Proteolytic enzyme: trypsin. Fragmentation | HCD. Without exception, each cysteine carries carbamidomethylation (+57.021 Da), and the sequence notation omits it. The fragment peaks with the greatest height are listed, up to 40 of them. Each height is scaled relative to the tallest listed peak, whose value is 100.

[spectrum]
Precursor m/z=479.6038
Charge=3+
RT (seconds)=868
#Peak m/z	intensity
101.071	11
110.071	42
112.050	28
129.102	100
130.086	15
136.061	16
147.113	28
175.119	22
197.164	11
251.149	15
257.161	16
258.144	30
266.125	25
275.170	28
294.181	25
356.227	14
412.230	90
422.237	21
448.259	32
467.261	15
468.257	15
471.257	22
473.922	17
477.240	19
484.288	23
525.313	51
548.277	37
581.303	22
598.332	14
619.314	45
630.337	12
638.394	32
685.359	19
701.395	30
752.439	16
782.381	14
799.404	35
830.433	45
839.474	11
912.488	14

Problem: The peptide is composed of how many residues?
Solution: It has 12 residues.

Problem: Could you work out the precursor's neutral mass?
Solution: 1435.790 Da, i.e. (m/z − 1.00728) × 3.

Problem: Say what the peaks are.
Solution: 147.11: y1, 275.17: y2, 412.23: y3, 525.31: y4, 638.39: y5, 752.44: y6, 839.47: y7, 356.23: b3, 484.29: b4, 598.33: b5, 685.36: b6, 799.40: b7, 912.49: b8, 129.10: y1-H2O, 130.09: y1-NH3, 257.16: y2-H2O, 258.14: y2-NH3, 468.26: y8-H2O++, 467.26: b4-NH3, 581.30: b5-NH3, 782.38: b7-NH3, 473.92: precursor-NH3+++, 251.15: internal IH, 266.13: internal HQ, 101.07: imm. Q, 110.07: imm. H

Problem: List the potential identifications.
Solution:
  KLNQNSNLIHQK [secure, 99%]